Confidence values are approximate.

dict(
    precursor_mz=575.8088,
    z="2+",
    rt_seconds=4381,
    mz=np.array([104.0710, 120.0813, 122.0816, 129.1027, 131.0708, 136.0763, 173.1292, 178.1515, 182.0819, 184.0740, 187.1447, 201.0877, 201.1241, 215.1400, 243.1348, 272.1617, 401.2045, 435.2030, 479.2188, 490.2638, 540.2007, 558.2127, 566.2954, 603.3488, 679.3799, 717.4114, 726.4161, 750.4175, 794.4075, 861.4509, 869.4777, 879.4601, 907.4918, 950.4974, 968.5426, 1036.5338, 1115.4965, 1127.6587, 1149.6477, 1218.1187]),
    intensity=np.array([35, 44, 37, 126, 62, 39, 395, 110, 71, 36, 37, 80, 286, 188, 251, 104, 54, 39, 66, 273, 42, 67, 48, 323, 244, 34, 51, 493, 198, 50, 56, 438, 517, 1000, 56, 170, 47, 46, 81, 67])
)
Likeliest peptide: SLAEFISERV
P(correct): 0.99
Elemental formula: C51H83N13O17
Monoisotopic mass: 1149.6030 Da
Backbone bonds with an ion: 5 of 9
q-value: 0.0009
Order not fixed by the main ion series: S1-L2, S7-V10
Labelled peaks:
* 490.2638 = y(4)
* 603.3488 = y(5)
* 750.4175 = y(6)
* 879.4601 = y(7)
* 950.4974 = y(8)
* 201.1241 = b(2)
* 272.1617 = b(3)
* 401.2045 = b(4)
* 861.4509 = y(7)-H2O
* 173.1292 = a(2)
* 201.0877 = int. AE
* 120.0813 = immonium F

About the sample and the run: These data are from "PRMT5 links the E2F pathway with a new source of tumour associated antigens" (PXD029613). Taxon: Homo sapiens. Digestion: none; peptides measured without protease treatment. Acquired on Orbitrap Fusion Lumos.